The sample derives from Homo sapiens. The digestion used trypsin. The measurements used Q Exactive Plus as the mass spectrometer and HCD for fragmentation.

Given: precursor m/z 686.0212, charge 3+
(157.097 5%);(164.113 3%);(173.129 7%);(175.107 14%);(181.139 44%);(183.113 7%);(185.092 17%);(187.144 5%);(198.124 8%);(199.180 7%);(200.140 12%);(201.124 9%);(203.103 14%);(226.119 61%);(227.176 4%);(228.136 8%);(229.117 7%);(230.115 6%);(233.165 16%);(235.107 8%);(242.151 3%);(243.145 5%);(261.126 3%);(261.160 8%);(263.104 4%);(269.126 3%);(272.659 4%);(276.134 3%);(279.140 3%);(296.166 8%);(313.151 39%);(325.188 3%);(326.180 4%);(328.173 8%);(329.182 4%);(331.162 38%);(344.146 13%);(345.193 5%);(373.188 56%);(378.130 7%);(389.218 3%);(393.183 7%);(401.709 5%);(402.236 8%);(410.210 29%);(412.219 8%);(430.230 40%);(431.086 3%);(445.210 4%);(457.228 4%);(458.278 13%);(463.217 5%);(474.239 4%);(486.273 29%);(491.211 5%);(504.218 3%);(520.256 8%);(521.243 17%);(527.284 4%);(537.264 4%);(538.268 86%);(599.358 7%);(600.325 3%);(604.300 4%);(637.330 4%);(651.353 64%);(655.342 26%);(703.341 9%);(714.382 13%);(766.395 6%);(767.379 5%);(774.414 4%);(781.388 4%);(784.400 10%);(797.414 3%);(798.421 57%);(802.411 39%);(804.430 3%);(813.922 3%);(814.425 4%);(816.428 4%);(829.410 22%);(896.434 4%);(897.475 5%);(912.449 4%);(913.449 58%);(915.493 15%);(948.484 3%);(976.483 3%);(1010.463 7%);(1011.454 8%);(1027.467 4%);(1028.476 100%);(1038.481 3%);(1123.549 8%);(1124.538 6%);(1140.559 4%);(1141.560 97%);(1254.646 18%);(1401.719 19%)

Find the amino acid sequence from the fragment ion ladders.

Precursor at m/z 686.0212 and 3+, hence neutral mass 2055.042 Da.

y ions read from the C-terminal end; the starting point is water plus a proton (19.018):
y1 181.139: +162.121 = R(+6.02)
y2 296.166: +115.027 = D
y3 410.210: +114.044 = N
y4 538.268: +128.058 = Q
y5 651.353: +113.085 = L/I
y6 798.421: +147.068 = F
y7 913.449: +115.028 = D
y8 1028.476: +115.027 = D
y9 1141.560: +113.084 = L/I
y10 1254.646: +113.086 = L/I
y11 1401.719: +147.073 = F
Gap between the last y ion and the whole peptide (MH+): 654.33 = a stretch that the mass alone does not identify

b series, read from the N-terminus, beginning at a proton (1.007):
b2 203.103: +202.096 = a gap that fits A + M, or C + V, or T + T (order open)
b3 331.162: +128.059 = Q
b4 430.230: +99.068 = V
b5 527.284: +97.054 = P
b6 655.342: +128.058 = Q
b7 802.411: +147.069 = F
b8 915.493: +113.082 = L/I

So far the sequence reads <202.096>QVPQFLLDDFLQNDR[Label:13C(6)], with masses in place of the unread parts. Any L could be I.

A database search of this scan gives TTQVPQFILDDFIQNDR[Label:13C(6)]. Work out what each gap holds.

202.096: TT, 202.095 by calculation
Calculated mass 2055.037 Da; observed 2055.042 Da.

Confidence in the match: high
Assigned peaks: 181.139 y1; 296.166 y2; 410.210 y3; 538.268 y4; 651.353 y5; 326.180 y5++; 798.421 y6; 913.449 y7; 457.228 y7++; 1028.476 y8; 1141.560 y9; 1254.646 y10; 1401.719 y11; 813.922 y13++; 203.103 b2; 331.162 b3; 430.230 b4; 527.284 b5; 655.342 b6; 802.411 b7; 915.493 b8; 164.113 y1-NH3; 279.140 y2-NH3; 393.183 y3-NH3; 520.256 y4-H2O; 521.243 y4-NH3; 261.126 y4-NH3++; 781.388 y6-NH3; 1010.463 y8-H2O; 1011.454 y8-NH3; 1123.549 y9-H2O; 1124.538 y9-NH3; 185.092 b2-H2O; 313.151 b3-H2O; 412.219 b4-H2O; 637.330 b6-H2O; 784.400 b7-H2O; 175.107 a2; 402.236 a4; 774.414 a7; 198.124 int(PQ-CO); 199.180 int(IL-CO); 200.140 int(QV-CO); 201.124 int(LD-CO); 226.119 int(PQ); 227.176 int(IL); 228.136 int(QV); 229.117 int(LD); 230.115 int(TQ); 233.165 int(FI-CO); 235.107 int(DF-CO); 242.151 int(IQ); 261.160 int(FI); 263.104 int(DF); 276.134 int(QF); 325.188 int(QVP); 329.182 int(TQV); 344.146 int(LDD); 373.188 int(PQF); 378.130 int(DDF); 389.218 int(QFI); 486.273 int(PQFI); 491.211 int(LDDF); 599.358 int(PQFIL); 714.382 int(PQFILD); 814.425 y13++ 13C